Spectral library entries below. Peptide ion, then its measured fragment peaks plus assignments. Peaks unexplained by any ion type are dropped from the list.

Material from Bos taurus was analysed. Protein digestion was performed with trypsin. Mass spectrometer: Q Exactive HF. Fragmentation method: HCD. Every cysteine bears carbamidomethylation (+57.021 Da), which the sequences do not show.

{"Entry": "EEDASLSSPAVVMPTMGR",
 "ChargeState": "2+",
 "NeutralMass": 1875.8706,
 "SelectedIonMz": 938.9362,
 "ions": [[1432.714,21,"y14"],[1345.692,19,"y13"],[1232.611,64,"y12"],[1145.575,40,"y11"],[1058.546,100,"y10"],[890.456,10,"y8"],[791.387,24,"y7"],[692.318,16,"y6"],[561.280,35,"y5"],[514.177,15,"b5-H2O"],[356.109,20,"b3-H2O"],[241.084,9,"b2-H2O"],[175.118,15,"y1"]]}
Match confidence: almost certain, 99%